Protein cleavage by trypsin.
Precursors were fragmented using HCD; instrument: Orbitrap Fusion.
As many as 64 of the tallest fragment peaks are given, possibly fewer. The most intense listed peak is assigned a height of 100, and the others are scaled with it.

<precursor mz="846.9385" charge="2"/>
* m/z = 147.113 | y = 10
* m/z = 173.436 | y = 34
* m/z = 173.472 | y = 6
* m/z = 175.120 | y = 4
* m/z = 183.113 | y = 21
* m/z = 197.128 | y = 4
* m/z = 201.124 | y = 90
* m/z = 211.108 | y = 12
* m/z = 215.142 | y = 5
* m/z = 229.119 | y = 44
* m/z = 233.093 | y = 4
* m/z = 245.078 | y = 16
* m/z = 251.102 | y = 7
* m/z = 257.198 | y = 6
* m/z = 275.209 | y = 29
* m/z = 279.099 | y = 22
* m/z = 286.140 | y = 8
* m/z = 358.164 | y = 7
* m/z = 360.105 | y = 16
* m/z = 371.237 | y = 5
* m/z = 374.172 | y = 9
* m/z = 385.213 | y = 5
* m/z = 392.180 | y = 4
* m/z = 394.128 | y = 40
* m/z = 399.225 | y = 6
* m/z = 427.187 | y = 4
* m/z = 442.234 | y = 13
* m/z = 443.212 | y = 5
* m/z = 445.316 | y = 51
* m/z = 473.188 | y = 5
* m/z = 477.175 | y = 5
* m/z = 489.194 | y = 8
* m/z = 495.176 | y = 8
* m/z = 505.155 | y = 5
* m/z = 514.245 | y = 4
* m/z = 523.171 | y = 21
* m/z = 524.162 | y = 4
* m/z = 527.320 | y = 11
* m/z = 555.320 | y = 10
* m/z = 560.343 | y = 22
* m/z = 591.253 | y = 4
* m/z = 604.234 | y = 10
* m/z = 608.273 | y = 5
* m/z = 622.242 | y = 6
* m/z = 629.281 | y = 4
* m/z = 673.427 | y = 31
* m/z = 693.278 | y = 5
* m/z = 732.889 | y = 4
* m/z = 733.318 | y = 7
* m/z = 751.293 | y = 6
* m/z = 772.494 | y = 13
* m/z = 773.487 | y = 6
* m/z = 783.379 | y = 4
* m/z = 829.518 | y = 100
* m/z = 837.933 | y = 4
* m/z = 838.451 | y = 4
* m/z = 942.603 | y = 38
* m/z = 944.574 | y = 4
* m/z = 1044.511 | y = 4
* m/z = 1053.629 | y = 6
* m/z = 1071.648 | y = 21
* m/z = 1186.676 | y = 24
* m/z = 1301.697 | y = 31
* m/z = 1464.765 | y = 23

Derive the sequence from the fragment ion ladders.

Precursor: m/z 846.9385; charge: 2+; neutral mass: 1691.862 Da.

y ions: C-terminus first, starting mass water plus a proton (19.018):
y1 147.113: +128.095 = K
y2 275.209: +128.096 = K
y4 445.316: +170.107 = a gap that could be A + V, or G + L/I
y5 560.343: +115.027 = D
y6 673.427: +113.084 = L/I
y7 772.494: +99.067 = V
y8 829.518: +57.024 = G
y9 942.603: +113.085 = L/I
y10 1071.648: +129.045 = E
y11 1186.676: +115.028 = D
y12 1301.697: +115.021 = D
y13 1464.765: +163.068 = Y
Remainder from the last y ion to MH+: 228.10 = a gap that could be D + L/I, or E + V, or M + P, or N + N

b series, N-terminal end first, starting from the mass of a proton (1.007):
b2 229.119: +228.112 = a gap that could be D + L/I, or E + V, or M + P
b3 392.180: +163.061 = Y
b5 622.242: +230.062 = perhaps D + D

Result: [228.112 Da]YDDELGVLD[170.107 Da]KK, incomplete where a mass is shown. Leu and Ile weigh the same, so both are written L.

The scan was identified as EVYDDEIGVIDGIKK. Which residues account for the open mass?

Gap 228.112 -> EV (228.111)
Gap 170.107 -> GI (170.106)
Whole peptide: calculated 1691.862 Da, measured 1691.862.

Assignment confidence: 99%
Marked peaks: y1 147.113, a2 201.124, b2-H2O 211.108, b2 229.119, int(DE) 245.078, int(YD-CO) 251.102, y2-H2O 257.198, y2 275.209, int(YD) 279.099, int(IDG) 286.140, int(DEI) 358.164, int(DDE) 360.105, b3-H2O 374.172, int(GVID) 385.213, b3 392.180, int(YDD) 394.128, int(EIGV) 399.225, y4 445.316, int(DDEI) 473.188, int(YDDE) 523.171, y10-H2O++ 527.320, y5 560.343, b5-H2O 604.234, b5 622.242, y6 673.427, y13++ 732.889, y7 772.494, y8 829.518, prec-H2O++ 837.933, y9 942.603, y10-H2O 1053.629, y10 1071.648, y11 1186.676, y12 1301.697, y13 1464.765